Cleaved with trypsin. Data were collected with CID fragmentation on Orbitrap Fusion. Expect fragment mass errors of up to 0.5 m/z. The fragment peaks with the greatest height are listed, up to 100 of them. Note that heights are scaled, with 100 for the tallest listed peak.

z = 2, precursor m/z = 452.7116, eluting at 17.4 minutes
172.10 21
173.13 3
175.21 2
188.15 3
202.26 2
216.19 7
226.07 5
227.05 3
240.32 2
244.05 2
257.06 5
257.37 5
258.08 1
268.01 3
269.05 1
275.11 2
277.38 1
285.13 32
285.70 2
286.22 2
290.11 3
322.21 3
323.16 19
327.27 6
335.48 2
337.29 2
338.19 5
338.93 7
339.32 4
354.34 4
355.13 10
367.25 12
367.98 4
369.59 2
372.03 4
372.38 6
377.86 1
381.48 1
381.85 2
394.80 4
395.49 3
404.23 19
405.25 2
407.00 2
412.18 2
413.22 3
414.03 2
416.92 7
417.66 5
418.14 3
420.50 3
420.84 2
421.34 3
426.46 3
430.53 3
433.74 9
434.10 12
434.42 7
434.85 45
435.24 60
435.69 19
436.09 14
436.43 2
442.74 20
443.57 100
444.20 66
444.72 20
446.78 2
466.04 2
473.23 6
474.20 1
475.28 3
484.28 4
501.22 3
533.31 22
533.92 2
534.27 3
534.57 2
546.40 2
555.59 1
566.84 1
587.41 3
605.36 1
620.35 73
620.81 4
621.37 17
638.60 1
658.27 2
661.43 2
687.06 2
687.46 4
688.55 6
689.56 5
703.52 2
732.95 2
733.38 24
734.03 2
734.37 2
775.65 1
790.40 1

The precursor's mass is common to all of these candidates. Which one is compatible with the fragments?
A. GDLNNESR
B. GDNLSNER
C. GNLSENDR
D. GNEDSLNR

Option C. Matched b and y ions per candidate: 3 for A, 3 for B, 11 for C and 4 for D.

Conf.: very high
Ions assigned:
175.21: y1
290.11: y2
404.23: y3
533.31: y4
620.35: y5
733.38: y6
367.25: y6^2
172.10: b2
285.13: b3
501.22: b5
355.13: b4-NH3
484.28: b5-NH3
443.57: parent-H2O^2
405.25: y3 isotope